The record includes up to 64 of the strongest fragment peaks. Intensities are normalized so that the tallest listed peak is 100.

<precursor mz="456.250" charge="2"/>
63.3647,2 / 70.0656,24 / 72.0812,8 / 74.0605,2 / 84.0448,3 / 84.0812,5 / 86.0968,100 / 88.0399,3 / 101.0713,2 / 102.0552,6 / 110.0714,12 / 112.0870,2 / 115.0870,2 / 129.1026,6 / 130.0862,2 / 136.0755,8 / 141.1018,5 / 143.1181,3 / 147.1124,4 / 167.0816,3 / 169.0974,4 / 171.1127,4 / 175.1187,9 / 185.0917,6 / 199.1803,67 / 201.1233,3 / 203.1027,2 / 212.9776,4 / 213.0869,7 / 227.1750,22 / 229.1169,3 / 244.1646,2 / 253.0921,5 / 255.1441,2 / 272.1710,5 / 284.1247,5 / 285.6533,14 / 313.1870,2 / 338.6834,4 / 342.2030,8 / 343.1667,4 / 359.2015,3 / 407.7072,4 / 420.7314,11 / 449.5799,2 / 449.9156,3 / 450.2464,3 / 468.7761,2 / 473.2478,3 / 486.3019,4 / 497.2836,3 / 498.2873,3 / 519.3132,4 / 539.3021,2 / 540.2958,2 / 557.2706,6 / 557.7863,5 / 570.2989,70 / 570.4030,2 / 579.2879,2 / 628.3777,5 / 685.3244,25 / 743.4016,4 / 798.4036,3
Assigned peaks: 70.07 is P immonium | 86.10 is L/I immonium | 88.04 is D immonium | 112.09 is R-NH3 immonium | 167.08 is internal-SP-H2O | 175.12 is y1 | 185.09 is internal-SP | 199.18 is a2 | 201.12 is internal-LD-CO | 213.09 is internal-DP | 227.18 is b2 | 229.12 is internal-LD | 255.14 is y2-NH3 | 272.17 is y2 | 285.65 is y5^2+ | 342.20 is b3 | 343.17 is y6^2+ | 359.20 is y3 | 473.25 is y4 | 570.30 is y5 | 685.32 is y6 | 798.40 is y7
Top hit: LLDPNSPR - 99%
Mods: none
Chemical formula: C39H66N12O13
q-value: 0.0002
Protein: Mannosyl-oligosaccharide glucosidase (MOGS, A0A3Q1M9D9)
Position in protein: 703-710
Species: Bos taurus
Order not fixed by the main ion series: none
Probably mixed in: APDAATLPR, 2+, precursor 456.25. Ions: 169.10 is b2 | 284.12 is b3 | 486.30 is y4 | 628.38 is y6 | 743.40 is y7

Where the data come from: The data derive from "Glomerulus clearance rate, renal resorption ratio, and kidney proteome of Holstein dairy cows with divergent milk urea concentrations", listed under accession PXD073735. Organism: Bos taurus. Conditions of this sample: strain: German Holstein; material: kidney cortex and medulla; medium: total mixed ration, 15% crude protein. The protease used was trypsin. MS/MS acquired on Q Exactive HF.